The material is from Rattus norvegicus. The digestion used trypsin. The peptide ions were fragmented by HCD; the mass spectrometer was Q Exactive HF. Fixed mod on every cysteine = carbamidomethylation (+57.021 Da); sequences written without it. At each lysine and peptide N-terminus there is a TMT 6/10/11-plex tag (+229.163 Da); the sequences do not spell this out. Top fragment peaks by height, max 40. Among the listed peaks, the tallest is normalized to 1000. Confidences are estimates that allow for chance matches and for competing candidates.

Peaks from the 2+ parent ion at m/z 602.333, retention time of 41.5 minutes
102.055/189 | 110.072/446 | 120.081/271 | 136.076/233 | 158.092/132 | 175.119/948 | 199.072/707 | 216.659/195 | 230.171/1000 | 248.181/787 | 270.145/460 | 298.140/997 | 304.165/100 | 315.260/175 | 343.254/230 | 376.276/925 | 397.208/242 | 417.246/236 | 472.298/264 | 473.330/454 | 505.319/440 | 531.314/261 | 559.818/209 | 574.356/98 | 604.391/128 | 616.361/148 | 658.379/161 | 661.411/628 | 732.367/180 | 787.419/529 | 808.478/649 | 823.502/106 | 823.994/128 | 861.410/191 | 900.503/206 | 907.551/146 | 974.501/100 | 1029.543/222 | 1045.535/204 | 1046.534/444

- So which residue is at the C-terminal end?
  R, that is, arginine.

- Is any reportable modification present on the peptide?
  None to report.

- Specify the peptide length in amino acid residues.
  It contains 7 residues.

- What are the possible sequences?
  IEWELER, probability 99%

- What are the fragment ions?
  102.055  Imm-E
158.092  y1-17
175.119  y1
230.171  intact tag
304.165  y2
315.260  a1
343.254  b1
417.246  y3
472.298  b2
658.379  b3
732.367  y5
787.419  b4
861.410  y6
900.503  b5
1029.543  b6

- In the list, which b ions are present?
  b1, b2, b3, b4, b5 and b6.

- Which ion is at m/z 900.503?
  mz=900.503; ion=b5; description=the first 5 residues (IEWEL), charge 1+

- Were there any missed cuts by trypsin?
  The peptide contains none.

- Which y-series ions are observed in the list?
  y1, y2, y3, y5 and y6.